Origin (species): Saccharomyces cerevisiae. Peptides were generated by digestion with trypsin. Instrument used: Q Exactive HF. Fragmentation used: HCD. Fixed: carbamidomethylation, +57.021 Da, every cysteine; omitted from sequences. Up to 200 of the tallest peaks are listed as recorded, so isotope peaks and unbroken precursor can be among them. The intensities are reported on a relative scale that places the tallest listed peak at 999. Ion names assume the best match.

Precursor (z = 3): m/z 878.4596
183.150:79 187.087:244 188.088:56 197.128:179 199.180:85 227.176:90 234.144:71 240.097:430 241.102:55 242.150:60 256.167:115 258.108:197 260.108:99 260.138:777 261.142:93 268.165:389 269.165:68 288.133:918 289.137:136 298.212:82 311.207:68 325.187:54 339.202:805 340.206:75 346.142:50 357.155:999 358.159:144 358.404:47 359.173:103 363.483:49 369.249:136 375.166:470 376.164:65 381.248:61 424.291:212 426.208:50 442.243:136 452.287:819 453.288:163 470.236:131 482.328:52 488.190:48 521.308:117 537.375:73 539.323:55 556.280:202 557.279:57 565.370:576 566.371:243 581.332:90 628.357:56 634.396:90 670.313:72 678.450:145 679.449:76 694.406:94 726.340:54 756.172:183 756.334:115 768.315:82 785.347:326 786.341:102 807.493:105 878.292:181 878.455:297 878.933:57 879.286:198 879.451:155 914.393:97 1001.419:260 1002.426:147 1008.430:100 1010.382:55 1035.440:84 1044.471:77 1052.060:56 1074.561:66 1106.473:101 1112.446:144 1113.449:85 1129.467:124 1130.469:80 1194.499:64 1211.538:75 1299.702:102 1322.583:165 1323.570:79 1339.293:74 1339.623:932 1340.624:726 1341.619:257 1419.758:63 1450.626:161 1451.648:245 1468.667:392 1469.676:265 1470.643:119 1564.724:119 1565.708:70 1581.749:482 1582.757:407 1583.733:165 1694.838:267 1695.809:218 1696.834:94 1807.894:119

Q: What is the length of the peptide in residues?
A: 25 residues in total.

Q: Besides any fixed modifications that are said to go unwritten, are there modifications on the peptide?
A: Negative.

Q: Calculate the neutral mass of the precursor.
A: 2632.357 Da, i.e. (m/z − 1.00728) × 3.

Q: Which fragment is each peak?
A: 234.144: y2 | 442.243: y4 | 556.280: y5 | 785.347: y8 | 914.393: y9 | 1001.419: y10 | 1129.467: y11 | 1339.623: y13 | 670.313: y13^2+ | 1468.667: y14 | 1581.749: y15 | 1694.838: y16 | 1807.894: y17 | 288.133: b2 | 375.166: b3 | 768.315: y8-17 | 1112.446: y11-17 | 1322.583: y13-17 | 1450.626: y14-18 | 1451.648: y14-17 | 1564.724: y15-17 | 357.155: b3-18 | 470.236: b4-18 | 260.138: a2 | 878.455: precursor^3+ | 197.128: int. PV | 199.180: int. LI-28 | 227.176: int. LI | 242.150: int. IQ | 256.167: int. AAL | 268.165: int. PVA | 298.212: int. ALI | 339.202: int. PIQ | 369.249: int. AALI | 381.248: int. IPVA | 452.287: int. PVAAL | 565.370: int. PVAALI | 261.142: a2 M+1 | 269.165: int. PVA M+1 | 289.137: b2 M+1 | 340.206: int. PIQ M+1 | 358.159: b3-18 M+1 | 453.288: int. PVAAL M+1 | 557.279: y5 M+1 | 566.371: int. PVAALI M+1 | 1002.426: y10 M+1 | 1113.449: y11-17 M+1 | 1130.469: y11 M+1 | 1340.624: y13 M+1 | 1341.619: y13 M+2 | 1469.676: y14 M+1 | 1582.757: y15 M+1

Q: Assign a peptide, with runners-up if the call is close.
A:
- TWSIPVAALIIEPIQSEGGDNHASK: near certain, 99%

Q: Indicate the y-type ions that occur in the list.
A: y2, y4, y5, y8, y9, y10, y11, y13, y14, y15, y16 and y17.

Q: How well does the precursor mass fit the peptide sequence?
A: A theoretical m/z of 878.4572 puts the error at +2.8 ppm.

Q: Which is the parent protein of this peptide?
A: 4-aminobutyrate aminotransferase (UGA1, P17649), residues 251 to 275.